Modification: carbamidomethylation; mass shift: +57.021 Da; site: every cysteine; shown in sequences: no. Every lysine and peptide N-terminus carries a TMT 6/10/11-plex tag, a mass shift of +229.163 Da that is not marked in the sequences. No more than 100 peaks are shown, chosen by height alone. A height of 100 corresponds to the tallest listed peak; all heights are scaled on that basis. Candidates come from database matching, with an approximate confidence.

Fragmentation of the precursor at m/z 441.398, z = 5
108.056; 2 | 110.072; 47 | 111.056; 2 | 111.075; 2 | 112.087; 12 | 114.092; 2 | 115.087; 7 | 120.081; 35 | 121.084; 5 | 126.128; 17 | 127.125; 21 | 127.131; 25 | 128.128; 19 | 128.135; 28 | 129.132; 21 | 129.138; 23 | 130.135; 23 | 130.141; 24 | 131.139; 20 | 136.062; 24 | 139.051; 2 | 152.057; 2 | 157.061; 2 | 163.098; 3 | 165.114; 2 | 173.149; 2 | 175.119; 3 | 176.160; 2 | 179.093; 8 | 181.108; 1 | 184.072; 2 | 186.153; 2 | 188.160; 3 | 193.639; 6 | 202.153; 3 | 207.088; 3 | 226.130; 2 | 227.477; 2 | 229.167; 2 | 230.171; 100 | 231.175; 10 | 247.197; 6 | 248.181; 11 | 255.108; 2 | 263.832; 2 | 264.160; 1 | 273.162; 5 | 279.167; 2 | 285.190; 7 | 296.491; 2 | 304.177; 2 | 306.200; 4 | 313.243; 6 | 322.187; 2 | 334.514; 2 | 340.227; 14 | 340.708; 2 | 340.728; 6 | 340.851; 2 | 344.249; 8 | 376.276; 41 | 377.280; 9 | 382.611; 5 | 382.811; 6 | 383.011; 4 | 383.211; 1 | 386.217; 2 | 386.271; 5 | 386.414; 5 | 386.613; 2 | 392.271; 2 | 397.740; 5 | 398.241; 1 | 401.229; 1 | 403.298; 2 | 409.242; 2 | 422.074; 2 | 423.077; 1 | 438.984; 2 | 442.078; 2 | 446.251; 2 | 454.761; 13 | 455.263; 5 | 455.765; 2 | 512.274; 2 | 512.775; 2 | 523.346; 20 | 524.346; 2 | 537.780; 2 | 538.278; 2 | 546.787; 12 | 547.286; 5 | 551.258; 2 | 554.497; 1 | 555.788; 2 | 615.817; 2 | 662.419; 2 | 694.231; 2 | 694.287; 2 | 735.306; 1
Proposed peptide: RS[Phospho]RS[Phospho]HS[Phospho]DNDRFK, firm, 99%
PTMs: phosphorylation on S2, phosphorylation on S4 and phosphorylation on S6
Formula: C76[13C]8H140N27[15N]2O34P3
Matched intensity: 75%
Source protein: Serine/arginine-rich splicing factor 10 (SRSF10, O75494)
Taxon: Homo sapiens
Stretches of unproven order: S2-S6
What each peak is: 376.28 y1, 523.35 y2, 340.23 y3²⁺, 397.74 y4²⁺, 454.76 y5²⁺, 512.27 y6²⁺, 386.27 b1, 193.64 b1²⁺, 662.42 y3-NH3, 446.25 y5-NH3²⁺, 546.79 y7-H3PO4²⁺, 306.20 b3-H3PO4²⁺, 110.07 immonium H, 112.09 immonium R-NH3, 120.08 immonium F, 230.17 whole tag, 126.13 reporter ion, 127.13 reporter ion, 127.13 reporter ion, 128.13 reporter ion, 128.14 reporter ion, 129.13 reporter ion, 129.14 reporter ion, 130.14 reporter ion, 130.14 reporter ion, 131.14 reporter ion, 111.08 immonium H+i, 121.08 immonium F+i, 231.18 whole tag+i, 340.73 y3²⁺+i, 377.28 y1+i, 398.24 y4²⁺+i, 455.26 y5²⁺+i, 455.77 y5²⁺+2i, 512.78 y6²⁺+i, 524.35 y2+i, 547.29 y7-H3PO4²⁺+i

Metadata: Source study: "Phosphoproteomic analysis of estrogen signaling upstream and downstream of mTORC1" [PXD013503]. The biological source of the sample is Homo sapiens. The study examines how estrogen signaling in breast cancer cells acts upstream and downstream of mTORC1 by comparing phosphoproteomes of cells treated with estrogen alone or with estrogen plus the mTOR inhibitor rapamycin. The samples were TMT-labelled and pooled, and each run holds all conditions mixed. Recorded for this sample: strain: MCF-7; material: cells; mixed conditions: estrogen; estrogen plus rapamycin. The instrument was Q Exactive.